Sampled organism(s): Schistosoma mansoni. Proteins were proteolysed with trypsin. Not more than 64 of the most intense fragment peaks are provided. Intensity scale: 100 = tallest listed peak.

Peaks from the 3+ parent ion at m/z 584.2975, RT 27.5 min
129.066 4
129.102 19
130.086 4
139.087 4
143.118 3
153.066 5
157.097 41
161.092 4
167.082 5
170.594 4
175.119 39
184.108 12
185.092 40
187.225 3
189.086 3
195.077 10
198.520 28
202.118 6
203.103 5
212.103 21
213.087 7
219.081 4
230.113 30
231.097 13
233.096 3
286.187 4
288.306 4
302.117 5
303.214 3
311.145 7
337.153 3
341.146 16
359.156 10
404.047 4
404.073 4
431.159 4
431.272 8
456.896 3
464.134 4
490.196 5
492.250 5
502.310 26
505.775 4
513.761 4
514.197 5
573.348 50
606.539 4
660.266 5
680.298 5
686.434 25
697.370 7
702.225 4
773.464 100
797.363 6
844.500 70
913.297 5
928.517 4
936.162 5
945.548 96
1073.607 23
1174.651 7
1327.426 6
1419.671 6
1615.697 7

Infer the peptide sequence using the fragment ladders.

At charge 3+, a precursor m/z of 584.2975 gives a neutral mass of 1749.871 Da.

y ions, from the C-terminus, starting at water plus a proton (19.018):
y1 175.119: +156.101 = R
y2 303.214: +128.095 = K
y3 431.272: +128.058 = Q
y4 502.310: +71.038 = A
y5 573.348: +71.038 = A
y6 686.434: +113.086 = L/I
y7 773.464: +87.030 = S
y8 844.500: +71.036 = A
y9 945.548: +101.048 = T
y10 1073.607: +128.059 = Q
y11 1174.651: +101.044 = T
What remains between the final y ion and the whole peptide (MH+)? 576.23 = a gap, not read here

Reading the b ions from the N-terminus, with a proton (1.007) as the start:
b1 129.066: +128.059 = A with the terminal +57.02
b2 230.113: +101.047 = T
b3 359.156: +129.043 = E
b4 490.196: +131.040 = M

From b 490.196, y 1174.651 and the neutral mass: 87.04 = S

This spectrum was matched to [+57.0215]-ATEMSTQTASLAAQKR, which has a computed mass of 1749.868 Da. The ladders do not distinguish L from I.

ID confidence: highly likely, 85%
Fragment assignments: [(175.119, "y1"), (303.214, "y2"), (431.272, "y3"), (502.310, "y4"), (573.348, "y5"), (686.434, "y6"), (773.464, "y7"), (844.500, "y8"), (945.548, "y9"), (1073.607, "y10"), (1174.651, "y11"), (129.066, "b1"), (230.113, "b2"), (359.156, "b3"), (490.196, "b4"), (286.187, "y2-NH3"), (928.517, "y9-NH3"), (212.103, "b2-H2O"), (341.146, "b3-H2O"), (660.266, "b6-H2O"), (202.118, "a2"), (161.092, "int ST-CO"), (189.086, "int ST"), (203.103, "int TE-CO"), (213.087, "int TE-H2O"), (219.081, "int MS"), (231.097, "int TE")]